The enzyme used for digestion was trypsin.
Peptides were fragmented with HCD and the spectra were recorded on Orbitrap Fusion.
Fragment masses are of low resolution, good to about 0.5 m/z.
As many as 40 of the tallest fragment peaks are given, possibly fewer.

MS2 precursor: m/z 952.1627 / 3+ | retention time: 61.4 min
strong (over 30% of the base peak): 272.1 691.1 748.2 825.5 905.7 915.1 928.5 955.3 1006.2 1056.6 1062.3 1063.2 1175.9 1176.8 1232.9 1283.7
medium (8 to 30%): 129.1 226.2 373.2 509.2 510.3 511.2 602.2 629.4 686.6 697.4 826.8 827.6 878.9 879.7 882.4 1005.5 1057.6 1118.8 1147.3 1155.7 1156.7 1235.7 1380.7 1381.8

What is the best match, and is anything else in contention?
1. TSTTNGGILTVSIDNPGAVQCPVTQKPR (0.99)

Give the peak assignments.
272.1 y2, 629.4 y5, 825.5 y7, 928.5 y8, 1056.6 y9, 1155.7 y10, 1283.7 y12, 1380.7 y13, 691.1 y13^2, 748.2 y14^2, 905.7 y17^2, 955.3 y18^2, 1005.5 y19^2, 1062.3 y20^2, 1118.8 y21^2, 1147.3 y22^2, 1175.9 y23^2, 1232.9 y24^2, 373.2 b4-H2O, 602.2 b7-NH3, 1057.6 y9 isotope, 1156.7 y10 isotope, 1381.8 y13 isotope

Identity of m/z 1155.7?
The signal at m/z 1155.7 is annotated y10: the last 10 residues (VQCPVTQKPR), charge 1+.

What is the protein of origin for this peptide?
UAP56-interacting factor (Fyttd1, Q91Z49), residues 221 to 248.

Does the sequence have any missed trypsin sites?
No site was missed.